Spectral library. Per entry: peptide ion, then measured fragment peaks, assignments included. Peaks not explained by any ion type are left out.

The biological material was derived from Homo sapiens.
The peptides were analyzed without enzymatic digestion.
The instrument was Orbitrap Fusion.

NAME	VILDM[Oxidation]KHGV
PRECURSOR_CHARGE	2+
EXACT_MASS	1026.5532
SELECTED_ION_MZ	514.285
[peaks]
84.081 13 [K-NH3 immonium] | 86.096 83 [L/I immonium] | 110.071 22 [H immonium] | 185.165 85 [a2] | 213.160 28 [b2] |
312.167 34 [y3] | 587.299 13 [y5] | 638.327 14 [y6-CH4SO] | 702.324 44 [y6] | 751.408 41 [y7-CH4SO] |
815.407 144 [y7] | 928.491 28 [y8] | 1027.561 999 [p]
Posterior probability: 99%

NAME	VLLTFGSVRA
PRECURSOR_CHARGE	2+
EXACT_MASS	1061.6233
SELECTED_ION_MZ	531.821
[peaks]
86.096 286 [L/I immonium] | 120.081 50 [F immonium] | 185.165 248 [a2] | 187.144 21 [LT-CO internal] | 199.180 14 [LL-CO internal] |
213.160 256 [b2] | 215.139 30 [LT internal] | 221.129 22 [TF-CO internal] | 227.176 11 [LL internal] | 229.130 24 [y2-NH3] |
246.156 12 [y2] | 249.124 15 [TF internal] | 326.244 63 [b3] | 345.226 13 [y3] | 409.282 14 [b4-H2O] |
416.739 14 [y8-H2O^2] | 427.293 52 [b4] | 432.258 23 [y4] | 489.279 206 [y5] | 556.350 20 [b5-H2O] |
574.361 36 [b5] | 636.348 295 [y6] | 719.383 12 [y7-H2O] | 737.394 515 [y7] | 850.479 745 [y8] |
963.562 59 [y9] | 973.581 62 [b9] | 1062.630 999 [p]
Posterior probability: 99%

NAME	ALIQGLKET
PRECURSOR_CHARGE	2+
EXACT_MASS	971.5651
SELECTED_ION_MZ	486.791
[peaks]
84.044 43 [E-H2O immonium] | 84.081 63 [K-NH3 immonium] | 86.097 501 [L/I immonium] | 101.071 61 [Q immonium] | 120.065 49 [y1] |
157.134 366 [a2] | 185.129 244 [b2] | 231.098 25 [y2-H2O] | 298.213 45 [b3] | 299.173 42 [IQG internal] |
353.219 47 [LKE-H2O internal] | 371.230 37 [LKE internal] | 377.204 58 [y3] | 428.252 33 [GLKE internal] | 547.311 118 [y5] |
596.378 33 [b6] | 657.358 41 [y6-H2O] | 658.343 103 [y6-NH3] | 675.368 114 [y6] | 770.441 107 [y7-H2O] |
771.430 35 [y7-NH3] | 788.453 404 [y7] | 853.515 131 [b8] | 883.525 72 [y8-H2O] | 901.537 30 [y8] |
972.575 999 [p]
Posterior probability: 99%

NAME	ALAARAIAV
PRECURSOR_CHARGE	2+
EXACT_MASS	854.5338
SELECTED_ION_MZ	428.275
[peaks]
86.097 288 [L/I immonium] | 112.087 12 [R-NH3 immonium] | 115.087 21 [AA-CO internal] | 118.086 108 [y1] | 143.082 17 [AA internal] |
157.134 347 [a2] | 185.129 187 [b2] | 189.124 120 [y2] | 256.166 39 [b3] | 299.183 39 [AAR internal] |
370.220 14 [AARA internal] | 455.310 52 [a5] | 466.278 17 [b5-NH3] | 483.304 89 [b5] | 526.347 48 [a6] |
529.346 27 [y5] | 554.342 134 [b6] | 600.382 133 [y6] | 639.429 138 [a7] | 667.426 330 [b7] |
671.420 999 [y7] | 710.467 62 [a8] | 738.462 295 [b8] | 784.504 54 [y8] | 855.542 182 [p]
Posterior probability: 99%